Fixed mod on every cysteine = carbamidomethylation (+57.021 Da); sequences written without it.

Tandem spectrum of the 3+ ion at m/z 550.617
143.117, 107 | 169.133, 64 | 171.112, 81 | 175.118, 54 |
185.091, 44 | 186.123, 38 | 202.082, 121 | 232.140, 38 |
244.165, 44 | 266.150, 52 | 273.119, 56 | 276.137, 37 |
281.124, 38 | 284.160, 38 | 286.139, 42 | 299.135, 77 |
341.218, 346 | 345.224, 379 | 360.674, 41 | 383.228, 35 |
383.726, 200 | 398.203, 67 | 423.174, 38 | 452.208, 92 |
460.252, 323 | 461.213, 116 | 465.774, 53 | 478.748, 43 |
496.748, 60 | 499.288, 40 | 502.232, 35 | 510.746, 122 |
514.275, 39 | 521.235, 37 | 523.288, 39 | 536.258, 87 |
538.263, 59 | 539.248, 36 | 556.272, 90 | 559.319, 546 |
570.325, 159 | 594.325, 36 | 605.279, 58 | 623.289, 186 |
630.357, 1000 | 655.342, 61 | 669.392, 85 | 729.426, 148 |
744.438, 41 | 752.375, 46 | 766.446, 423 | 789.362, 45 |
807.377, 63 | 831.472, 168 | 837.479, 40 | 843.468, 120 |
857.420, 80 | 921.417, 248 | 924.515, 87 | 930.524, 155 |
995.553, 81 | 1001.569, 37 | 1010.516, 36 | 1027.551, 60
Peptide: M[Oxidation]KM[Oxidation]ISPSNVAVDIGR [high, 99%]
Monoisotopic mass: 1648.8277 Da
Backbone bonds with an ion: 13 of 14
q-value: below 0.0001
Protein's organism: Pisum sativum
Measured neutral mass: 1648.829 Da
Peaks accounted for: {"VA-CO internal": 143.117, "VA internal": 171.112, "y(1)": 175.118, "SP internal": 185.091, "y(2)": 232.140, "b(2)": 276.137, "PSN-H2O internal": 281.124, "AVD internal": 286.139, "PSN internal": 299.135, "y(3)": 345.224, "b(6)++": 360.674, "PSNV internal": 398.203, "b(3)": 423.174, "b(8)-H2O++": 452.208, "y(4)": 460.252, "b(8)++": 461.213, "b(9)-NH3++": 502.232, "b(9)++": 510.746, "y(10)++": 514.275, "b(4)": 536.258, "y(5)": 559.319, "b(5)-H2O": 605.279, "b(5)": 623.289, "y(6)": 630.357, "y(7)": 729.426, "b(7)-H2O": 789.362, "b(7)": 807.377, "y(8)": 843.468, "b(8)-CH4SO": 857.420, "b(8)": 921.417, "y(10)": 1027.551}
Another precursor seems to contribute: SNAPSVVASAPVASAPPK (3+), giving b(2) 202.082, y(2) 244.165, b(3) 273.119, y(3) 341.218, y(5) 499.288, b(6) 556.272, y(6) 570.325, b(7) 655.342, y(7) 669.392, y(8) 766.446, y(9) 837.479, y(10) 924.515, y(11) 995.553

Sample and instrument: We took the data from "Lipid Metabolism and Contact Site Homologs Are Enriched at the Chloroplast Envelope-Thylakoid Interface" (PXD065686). Source organism: Lathyrus oleraceus. Pea chloroplasts were lysed, and membranes were separated on discontinuous then continuous sucrose gradients. Fractions were TCA-precipitated, gel-loaded and digested in-gel with trypsin. Peptides were run by nano-LC-MS/MS on a CSH C18 column with an Orbitrap Eclipse and searched with Mascot. Recorded for this sample: material: chloroplast membrane fraction; extract: sucrose gradient membrane fraction, in-gel tryptic digest. enzyme=trypsin. Acquisition was done on Orbitrap Eclipse.